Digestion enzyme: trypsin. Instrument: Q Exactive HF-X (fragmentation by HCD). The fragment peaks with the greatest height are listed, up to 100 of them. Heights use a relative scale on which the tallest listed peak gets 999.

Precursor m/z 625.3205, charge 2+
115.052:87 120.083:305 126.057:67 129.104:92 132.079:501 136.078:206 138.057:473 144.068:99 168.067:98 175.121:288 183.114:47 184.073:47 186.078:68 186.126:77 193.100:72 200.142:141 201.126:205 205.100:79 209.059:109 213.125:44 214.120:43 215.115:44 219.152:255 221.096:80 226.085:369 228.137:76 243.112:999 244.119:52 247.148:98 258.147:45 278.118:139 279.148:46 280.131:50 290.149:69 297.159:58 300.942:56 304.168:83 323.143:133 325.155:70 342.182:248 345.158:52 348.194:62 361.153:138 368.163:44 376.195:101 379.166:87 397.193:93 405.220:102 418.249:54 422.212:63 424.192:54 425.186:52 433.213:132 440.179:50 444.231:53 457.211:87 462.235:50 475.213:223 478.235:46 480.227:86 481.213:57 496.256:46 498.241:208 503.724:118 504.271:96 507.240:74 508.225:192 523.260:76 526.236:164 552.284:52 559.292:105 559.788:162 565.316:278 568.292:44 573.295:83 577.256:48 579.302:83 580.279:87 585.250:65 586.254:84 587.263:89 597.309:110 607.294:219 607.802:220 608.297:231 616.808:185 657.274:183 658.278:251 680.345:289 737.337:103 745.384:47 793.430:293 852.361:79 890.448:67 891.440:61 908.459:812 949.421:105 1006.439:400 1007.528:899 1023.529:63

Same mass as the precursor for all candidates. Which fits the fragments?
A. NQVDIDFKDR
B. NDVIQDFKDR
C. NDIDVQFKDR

Best fit: A
Matching b and y ions: 12 for A, 5 for B and 4 for C.

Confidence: 99%
Assigned peaks: y_1 at 175.121, y_2 at 290.149, y_3 at 418.249, y_4 at 565.316, y_5 at 680.345, y_6 at 793.430, y_7 at 908.459, y_8 at 1007.528, y_8^2 at 504.271, y_9^2 at 568.292, b_2 at 243.112, b_3 at 342.182, b_4 at 457.211, y_7-18 at 890.448, y_7-17 at 891.440, y_9-18^2 at 559.292, y_9-17^2 at 559.788, b_2-17 at 226.085, b_3-17 at 325.155, b_4-17 at 440.179, b_5-18 at 552.284, a_2 at 215.115, prec-17^2 at 616.808, imm. F at 120.083